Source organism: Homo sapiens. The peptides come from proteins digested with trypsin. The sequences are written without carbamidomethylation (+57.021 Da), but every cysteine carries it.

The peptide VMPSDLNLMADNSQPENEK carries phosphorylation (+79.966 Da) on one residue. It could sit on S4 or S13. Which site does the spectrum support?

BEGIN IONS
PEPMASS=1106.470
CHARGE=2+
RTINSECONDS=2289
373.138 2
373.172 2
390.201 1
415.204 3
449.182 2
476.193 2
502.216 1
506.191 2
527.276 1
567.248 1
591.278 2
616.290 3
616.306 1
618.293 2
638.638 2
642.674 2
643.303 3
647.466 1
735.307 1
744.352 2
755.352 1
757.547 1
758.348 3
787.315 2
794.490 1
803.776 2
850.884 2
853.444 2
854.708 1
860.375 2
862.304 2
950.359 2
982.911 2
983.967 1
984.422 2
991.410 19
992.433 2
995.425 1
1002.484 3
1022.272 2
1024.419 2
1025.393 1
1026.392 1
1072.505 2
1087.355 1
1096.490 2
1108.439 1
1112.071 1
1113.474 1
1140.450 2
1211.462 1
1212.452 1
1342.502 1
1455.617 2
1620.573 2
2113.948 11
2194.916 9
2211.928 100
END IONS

The position is S13, as in VMPSDLNLMADNS(ph)QPENEK. The site that agrees with b4 at 415.204, b6 at 643.303 and b10 at 1072.505 is S13 and not S4.

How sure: 99%
Matched peaks: 373.17 -> y3-NH3; 390.20 -> y3; 415.20 -> b4; 502.22 -> y4-NH3; 616.29 -> y5; 643.30 -> b6; 744.35 -> y6; 982.91 -> y17-NH3++; 991.41 -> y17++; 1025.39 -> y8; 1026.39 -> y8 M+1; 1072.51 -> b10; 1113.47 -> y10-H3PO4; 1211.46 -> y10; 1342.50 -> y11; 2211.93 -> precursor